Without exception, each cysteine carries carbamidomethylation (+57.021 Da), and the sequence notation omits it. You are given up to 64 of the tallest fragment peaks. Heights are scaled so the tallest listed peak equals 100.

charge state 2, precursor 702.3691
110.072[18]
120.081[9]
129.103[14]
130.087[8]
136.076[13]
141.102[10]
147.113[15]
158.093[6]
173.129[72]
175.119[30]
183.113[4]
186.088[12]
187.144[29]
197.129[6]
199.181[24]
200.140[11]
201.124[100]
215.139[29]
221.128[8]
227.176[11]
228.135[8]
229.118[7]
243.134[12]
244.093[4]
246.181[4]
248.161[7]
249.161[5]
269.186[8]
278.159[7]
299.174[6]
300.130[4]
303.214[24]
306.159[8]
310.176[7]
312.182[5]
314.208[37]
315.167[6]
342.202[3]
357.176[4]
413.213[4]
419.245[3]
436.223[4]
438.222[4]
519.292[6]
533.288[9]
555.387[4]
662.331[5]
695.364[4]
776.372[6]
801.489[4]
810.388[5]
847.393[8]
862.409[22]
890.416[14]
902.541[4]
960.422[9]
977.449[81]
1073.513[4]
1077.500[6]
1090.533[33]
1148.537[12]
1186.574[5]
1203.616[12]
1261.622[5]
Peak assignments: {"158.093": "y1-NH3", "173.129": "a2", "175.119": "y1", "183.113": "b2-H2O", "199.181": "LL-CO internal", "200.140": "NI-CO internal", "201.124": "b2", "227.176": "LL internal", "228.135": "NI internal", "244.093": "NE internal", "306.159": "y2", "314.208": "b3", "315.167": "ISN internal", "357.176": "ENI internal", "419.245": "y3", "533.288": "y4", "662.331": "y5", "776.372": "y6", "890.416": "y7", "960.422": "y8-NH3", "977.449": "y8", "1073.513": "y9-NH3", "1090.533": "y9", "1203.616": "y10"}
Plausible peptides:
  SLLISNNENIMR (99%)
Modified residues: none | Molecular formula: C58H102N18O20S | Share of listed intensity explained: 58% | Bond coverage: 10 of 11 | Measured neutral mass: 1402.724 Da | Order not shown by the fragments: S1-L2

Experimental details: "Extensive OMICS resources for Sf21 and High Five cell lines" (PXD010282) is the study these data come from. Species listed for the study: Spodoptera frugiperda and Trichoplusia ni. Experimental condition: strain: Sf21; material: cells; extract: tryptic peptides, high pH reversed-phase prefractionated; method: MaxQuant Andromeda peak list, HCD FTMS. Proteolytic enzyme: trypsin. Peaks come from MaxQuant's processed lists, in which most multiply charged fragments are given as 1+.